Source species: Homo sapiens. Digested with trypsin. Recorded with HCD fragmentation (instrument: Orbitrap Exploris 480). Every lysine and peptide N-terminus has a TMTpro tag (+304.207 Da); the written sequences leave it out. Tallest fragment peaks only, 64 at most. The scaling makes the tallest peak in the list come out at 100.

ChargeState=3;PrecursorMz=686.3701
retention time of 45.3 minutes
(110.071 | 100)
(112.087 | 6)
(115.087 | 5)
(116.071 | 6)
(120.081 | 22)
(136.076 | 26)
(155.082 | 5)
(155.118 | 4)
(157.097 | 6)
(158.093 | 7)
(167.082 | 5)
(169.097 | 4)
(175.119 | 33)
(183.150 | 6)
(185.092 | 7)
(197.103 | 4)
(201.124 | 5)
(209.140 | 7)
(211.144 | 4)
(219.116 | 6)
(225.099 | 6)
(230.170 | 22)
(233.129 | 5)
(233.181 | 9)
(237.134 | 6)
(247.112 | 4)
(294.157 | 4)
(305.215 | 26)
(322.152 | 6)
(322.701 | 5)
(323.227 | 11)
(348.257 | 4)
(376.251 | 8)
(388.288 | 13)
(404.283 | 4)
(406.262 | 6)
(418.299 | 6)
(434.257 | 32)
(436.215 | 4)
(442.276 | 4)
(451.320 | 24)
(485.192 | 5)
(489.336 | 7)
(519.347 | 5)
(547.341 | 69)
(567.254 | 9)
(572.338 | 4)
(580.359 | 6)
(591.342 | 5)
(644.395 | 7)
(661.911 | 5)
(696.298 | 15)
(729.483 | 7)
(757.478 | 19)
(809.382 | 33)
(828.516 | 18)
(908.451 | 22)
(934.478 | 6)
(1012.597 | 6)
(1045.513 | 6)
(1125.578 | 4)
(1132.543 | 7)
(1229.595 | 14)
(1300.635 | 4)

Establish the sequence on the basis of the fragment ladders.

Precursor m/z 686.3701 at 3+ works out to 2056.088 Da neutral mass.

y series (read from the C-terminus; start 19.018, water plus a proton):
y1 175.119: +156.101 = R
y ion 436.215: +261.096 = perhaps F + N, or M(+15.99) + N (order unknown)
y ion 567.254: +131.039 = M
y ion 696.298: +129.044 = E
y ion 809.382: +113.084 = L/I
y ion 908.451: +99.069 = V
y ion 1045.513: +137.062 = H
y ion 1132.543: +87.030 = S
y ion 1229.595: +97.052 = P
y ion 1300.635: +71.040 = A
From the last y ion to the intact peptide (MH+): 756.46 = an open gap

From the N-terminus, the b series, with one proton (1.007) as its origin:
b1 434.257: +433.250 = E with the terminal +304.21
b2 547.341: +113.084 = L/I
b3 644.395: +97.054 = P
b4 757.478: +113.083 = L/I
b5 828.516: +71.038 = A
b7 1012.597: +184.081 = perhaps P + S (order unknown)

Combined: ELPLAPSHVLEM<261.096>R. These steps give only the mass of each gap. Mass does not tell L from I, so L stands for either.

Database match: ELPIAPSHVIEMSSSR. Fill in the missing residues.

261.096: SSS, 261.096 by calculation
Its calculated mass is 2056.095 Da, and the precursor gives 2056.088.

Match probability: 99%
Fragment annotation: 110.071: immonium H; 112.087: immonium R-NH3; 157.097: int PS-CO; 158.093: y1-NH3; 167.082: int PS-H2O; 169.097: int AP; 175.119: y1; 183.150: int LP-CO; 185.092: int PS; 197.103: int SH-CO; 209.140: int HV-CO; 211.144: int LP; 225.099: int SH; 237.134: int HV; 305.215: cleaved tag; 322.152: int PSH; 406.262: a1; 434.257: b1; 436.215: y4; 519.347: a2; 547.341: b2; 567.254: y5; 644.395: b3; 696.298: y6; 729.483: a4; 757.478: b4; 809.382: y7; 828.516: b5; 908.451: y8; 1012.597: b7; 1045.513: y9; 1132.543: y10; 1229.595: y11; 1300.635: y12